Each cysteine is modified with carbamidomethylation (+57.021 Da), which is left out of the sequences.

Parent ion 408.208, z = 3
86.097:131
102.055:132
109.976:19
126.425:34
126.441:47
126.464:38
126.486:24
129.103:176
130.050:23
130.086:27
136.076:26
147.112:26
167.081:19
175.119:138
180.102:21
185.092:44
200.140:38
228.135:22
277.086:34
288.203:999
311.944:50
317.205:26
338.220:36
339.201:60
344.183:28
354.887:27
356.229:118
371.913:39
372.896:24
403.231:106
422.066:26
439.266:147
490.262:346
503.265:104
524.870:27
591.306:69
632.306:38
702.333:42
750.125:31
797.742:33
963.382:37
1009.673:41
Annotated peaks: 288.203 = y2, 490.262 = y4, 439.266 = b4-CH4SO, 175.119 = y1, 102.055 = E immonium, 86.097 = L/I immonium, 356.229 = b3, 403.231 = y3, 503.265 = b4, 591.306 = y5, 339.201 = b3-NH3, 632.306 = b5, 200.140 = int(NL-CO), 338.220 = b3-H2O, 277.086 = int(M[Oxidation]E), 228.135 = int(NL)
Peptide matches:
#1 KNLM[Oxidation]ETSDIR: almost certain
Formula: C49H87N15O19S; Calculated monoisotopic mass: 1221.6023 Da; Matched intensity: 72%; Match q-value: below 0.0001; Organism: Sordaria macrospora; Measured neutral mass: 1221.602 Da; Order not fixed by the main ion series: K1-L3

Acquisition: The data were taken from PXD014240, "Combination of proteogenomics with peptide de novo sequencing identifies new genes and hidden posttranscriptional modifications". The sample was sourced from Sordaria macrospora. Digestion: trypsin.